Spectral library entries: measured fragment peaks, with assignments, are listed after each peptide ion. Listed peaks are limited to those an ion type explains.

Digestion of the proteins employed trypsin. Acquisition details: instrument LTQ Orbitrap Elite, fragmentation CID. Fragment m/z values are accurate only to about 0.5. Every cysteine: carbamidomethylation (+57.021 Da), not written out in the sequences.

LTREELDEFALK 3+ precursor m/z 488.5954
(315.3, 5) [b5++],(331.3, 6) [y3],(361.9, 4) [y6++],(418.2, 6) [y7++],(429.3, 16) [b7++],(461.4, 4) [y4-NH3],(567.5, 4) [b9++],(607.3, 18) [y5],(608.4, 8) [y5 isotope],(625.5, 34) [y10++]
(629.3, 25) [b5],(630.3, 9) [b5 isotope],(667.0, 24) [y11-H2O++],(676.0, 100) [y11++],(722.4, 35) [y6],(723.4, 14) [y6 isotope],(742.5, 7) [b6],(835.4, 4) [y7]
Posterior probability: 0.99

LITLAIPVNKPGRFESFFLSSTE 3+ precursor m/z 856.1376
(494.3, 12) [b5-H2O],(512.4, 16) [b5],(607.5, 14) [b6-H2O],(625.4, 16) [b6],(677.9, 10) [b18+++],(715.6, 14) [b19+++],(825.7, 21) [b15++],(942.7, 38) [b17++],(971.7, 97) [y17++],(1016.3, 83) [b18++]
(1028.3, 32) [y18++],(1063.7, 42) [b10 or y19++],(1072.9, 100) [b19++],(1107.3, 14) [b20-H2O++],(1116.4, 83) [b20++],(1120.3, 13) [y20++],(1150.9, 26) [b21-H2O++],(1159.8, 47) [b21++],(1170.8, 38) [y21++],(1210.5, 24) [b22++]
Posterior probability: 0.99

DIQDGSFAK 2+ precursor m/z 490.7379
(201.1, 50) [a2],(229.1, 21) [b2],(339.1, 5) [b3-H2O],(357.2, 12) [b3],(365.2, 6) [y3],(367.8, 31) [y7-H2O++],(376.8, 55) [y7++],(455.2, 11) [b4-NH3],(509.3, 18) [y5],(510.3, 5) [y5 isotope]
(598.3, 6) [b6-H2O],(624.3, 55) [y6],(625.3, 15) [y6 isotope],(734.4, 7) [y7-H2O],(735.4, 15) [y7-NH3 or a7],(752.3, 100) [y7],(753.4, 34) [y7 isotope]
Posterior probability: 0.99